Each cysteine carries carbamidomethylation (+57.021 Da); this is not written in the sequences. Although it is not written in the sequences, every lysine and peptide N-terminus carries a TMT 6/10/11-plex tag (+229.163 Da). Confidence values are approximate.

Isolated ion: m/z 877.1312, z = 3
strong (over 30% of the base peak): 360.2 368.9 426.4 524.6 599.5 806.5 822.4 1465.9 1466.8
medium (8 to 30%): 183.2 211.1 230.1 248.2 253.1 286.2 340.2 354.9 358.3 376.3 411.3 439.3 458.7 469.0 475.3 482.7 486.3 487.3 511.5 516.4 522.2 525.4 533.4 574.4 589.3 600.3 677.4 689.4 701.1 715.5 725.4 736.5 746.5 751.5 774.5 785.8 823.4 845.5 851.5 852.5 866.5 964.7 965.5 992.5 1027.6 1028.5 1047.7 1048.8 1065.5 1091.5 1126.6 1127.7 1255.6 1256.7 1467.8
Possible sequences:
1. QQLHDITVPLEVFEYIDQGR	confident
Modified residues: only the fixed ones | Calculated mass: 2628.3751 Da | Explained intensity: 49% | Backbone bonds with an ion: 14 of 19 | Source protein: Mediator of RNA polymerase II transcription subunit 10 (MED10, Q9BTT4) | Location: 56-75 | Precursor neutral mass: 2628.372 Da | Residues whose order the peaks leave open: P9-L10, F13-E14, Y15-I16, Q18-R20
Peak labels:
- 358.3: b1
- 360.2: y3
- 368.9: b4(2+)
- 376.3: y6(2+)
- 426.4: b5(2+)
- 475.3: y4
- 486.3: b2
- 533.4: b7(2+)
- 599.5: b3
- 715.5: y18(3+)
- 736.5: b4
- 751.5: y6
- 851.5: b5
- 852.5: b5 isotope
- 866.5: b13-H2O(2+)
- 964.7: b6
- 965.5: b6 isotope
- 1027.6: y8
- 1047.7: b7-H2O
- 1048.8: b7-H2O isotope
- 1065.5: b7
- 1126.6: y9
- 1127.7: y9 isotope
- 1255.6: y10
- 1465.9: y12
- 1466.8: y12 isotope

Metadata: This one is from Homo sapiens. The protein sample was treated with trypsin for digestion. The measurements used Orbitrap Fusion as the mass spectrometer and HCD for fragmentation. Low-resolution MS/MS; allow 0.5 m/z on fragment masses.